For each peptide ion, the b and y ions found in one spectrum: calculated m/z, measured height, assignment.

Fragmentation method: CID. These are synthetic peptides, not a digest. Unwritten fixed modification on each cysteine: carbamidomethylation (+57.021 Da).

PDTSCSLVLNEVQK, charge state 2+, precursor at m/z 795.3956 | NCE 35
275.171 50 y2
314.135 80 b3
374.240 80 y3
401.167 40 b4
471.785 10 y8²⁺
503.282 120 y4
515.301 20 y9²⁺
561.197 80 b5
595.316 30 y10²⁺
617.325 420 y5
648.229 120 b6
689.356 160 y12²⁺
730.409 999 y6
746.869 30 y13²⁺
761.313 140 b7
829.478 569 y7
860.382 280 b8
942.562 250 y8
973.466 180 b9
1029.594 490 y9
1087.509 60 b10
1189.625 250 y10
1216.551 120 b11
1276.657 170 y11
1315.620 100 b12
1377.704 140 y12
1443.678 90 b13
1492.731 30 y13

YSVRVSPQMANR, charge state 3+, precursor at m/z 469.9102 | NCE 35
175.119 60 y1
246.123 50 y4²⁺
251.103 170 b2
253.640 40 b4²⁺
289.162 90 y2
303.174 30 b5²⁺
310.153 40 y5²⁺
346.690 150 b6²⁺
350.171 170 b3
358.679 939 y6²⁺
360.199 559 y3
395.216 150 b7²⁺
451.729 170 y8²⁺
459.246 859 b8²⁺
491.239 909 y4
506.272 60 b4
524.766 250 b9²⁺
529.780 90 y9²⁺
560.284 110 b10²⁺
579.314 999 y10²⁺
605.341 110 b5
617.306 40 b11²⁺
619.298 140 y5
622.830 519 y11²⁺
692.373 500 b6
716.351 190 y6
803.383 20 y7
917.484 120 b8

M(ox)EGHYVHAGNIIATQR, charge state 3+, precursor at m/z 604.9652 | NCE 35
277.085 30 b2
303.178 20 y2
334.107 20 b3
367.152 10 b6²⁺
404.225 160 y3
408.240 10 y7²⁺
435.682 340 b7²⁺
436.751 20 y8²⁺
471.166 270 b4
472.270 40 y9²⁺
475.262 579 y4
499.711 170 b9²⁺
540.799 150 y10²⁺
556.733 579 b10²⁺
588.346 999 y5
590.333 270 y11²⁺
613.275 430 b11²⁺
634.229 50 b5
669.817 340 b12²⁺
671.865 90 y12²⁺
701.430 200 y6
705.335 150 b13²⁺
733.297 140 b6
740.394 120 y13²⁺
755.859 30 b14²⁺
768.905 390 y14²⁺
815.473 150 y7
819.888 30 b15²⁺
833.426 60 y15²⁺
870.356 170 b7
872.495 270 y8
941.393 10 b8
943.532 210 y9
998.415 10 b9
1080.591 20 y10
1112.458 20 b10

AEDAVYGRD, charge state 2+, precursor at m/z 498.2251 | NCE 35
201.087 130 b2
255.619 10 y4²⁺
290.146 30 y2
316.114 140 b3
347.167 410 y3
387.151 190 b4
398.185 30 y7²⁺
431.706 420 b8²⁺
462.707 40 y8²⁺
486.219 579 b5
510.231 999 y4
609.299 300 y5
649.283 290 b6
680.336 130 y6
706.304 20 b7
795.363 420 y7
862.405 60 b8

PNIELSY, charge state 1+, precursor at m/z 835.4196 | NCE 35
269.113 20 y2
325.187 240 b3
382.197 20 y3
454.230 609 b4
511.240 30 y4
567.314 999 b5
624.324 60 y5
654.346 709 b6

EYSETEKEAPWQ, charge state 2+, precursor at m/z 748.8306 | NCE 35
293.113 10 b2
333.156 90 y2
430.208 979 y3
501.246 130 y4
509.188 20 b4
559.262 30 y9²⁺
582.756 10 b10²⁺
602.778 70 y10²⁺
610.235 30 b5
630.288 30 y5
675.796 60 b11²⁺
684.309 10 y11²⁺
739.278 50 b6
758.383 130 y6
867.373 30 b7
887.426 120 y7
988.473 140 y8
996.416 70 b8
1067.453 999 b9
1117.516 40 y9
1164.505 40 b10
1204.548 90 y10
1350.585 150 b11

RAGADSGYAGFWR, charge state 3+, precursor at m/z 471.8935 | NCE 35
175.119 30 y1
228.146 10 b2
254.637 20 y3²⁺
283.148 30 y4²⁺
308.146 30 b7²⁺
318.666 300 y5²⁺
356.204 10 b4
361.198 120 y2
389.678 370 b8²⁺
400.198 100 y6²⁺
425.196 969 b9²⁺
428.709 30 y7²⁺
453.707 440 b10²⁺
508.267 200 y3
527.241 140 b11²⁺
558.263 30 b6
565.288 999 y4
593.767 20 y11²⁺
615.284 170 b7
620.281 60 b12²⁺
629.286 20 y12²⁺
636.325 370 y5
778.348 230 b8
799.389 30 y6
849.385 20 b9
906.406 10 b10

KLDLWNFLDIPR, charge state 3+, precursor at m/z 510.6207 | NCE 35
272.172 90 y2
307.187 120 y5²⁺
328.692 30 b5²⁺
380.721 80 y6²⁺
385.256 180 y3
437.743 70 y7²⁺
459.248 509 b7²⁺
470.297 50 b4
500.283 999 y4
515.790 50 b8²⁺
573.303 80 b9²⁺
613.367 430 y5
629.845 40 b10²⁺
656.377 70 b5
760.435 50 y6
770.420 200 b6
917.488 280 b7
1145.599 10 b9